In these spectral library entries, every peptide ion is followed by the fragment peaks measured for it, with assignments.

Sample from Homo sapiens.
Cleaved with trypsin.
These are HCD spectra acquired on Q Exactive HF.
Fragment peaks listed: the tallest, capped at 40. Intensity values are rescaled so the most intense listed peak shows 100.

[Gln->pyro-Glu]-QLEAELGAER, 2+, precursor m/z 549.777
	m/z=120.081 intensity=60
	m/z=129.102 intensity=42
	m/z=130.065 intensity=26
	m/z=136.076 intensity=32
	m/z=147.113 intensity=24
	m/z=161.027 intensity=27
	m/z=169.097 intensity=18
	m/z=175.119 intensity=44 id=y1
	m/z=178.053 intensity=62
	m/z=180.102 intensity=18
	m/z=185.165 intensity=19
	m/z=197.128 intensity=47 id=a2
	m/z=201.087 intensity=48
	m/z=210.025 intensity=65
	m/z=216.123 intensity=33
	m/z=218.150 intensity=18
	m/z=220.926 intensity=20
	m/z=221.084 intensity=15
	m/z=225.043 intensity=23
	m/z=225.123 intensity=38 id=b2
	m/z=233.165 intensity=15
	m/z=239.095 intensity=51
	m/z=244.166 intensity=19
	m/z=265.961 intensity=14
	m/z=299.062 intensity=17
	m/z=304.162 intensity=13 id=y2
	m/z=332.160 intensity=28
	m/z=354.166 intensity=58 id=b3
	m/z=369.123 intensity=14
	m/z=403.197 intensity=20
	m/z=416.227 intensity=14
	m/z=425.203 intensity=27 id=b4
	m/z=432.220 intensity=100 id=y4
	m/z=461.115 intensity=15
	m/z=478.266 intensity=17
	m/z=531.294 intensity=14
	m/z=545.304 intensity=84 id=y5
	m/z=674.346 intensity=47 id=y6
	m/z=745.384 intensity=38 id=y7
	m/z=887.533 intensity=16
Confidence in the match: secure, 99%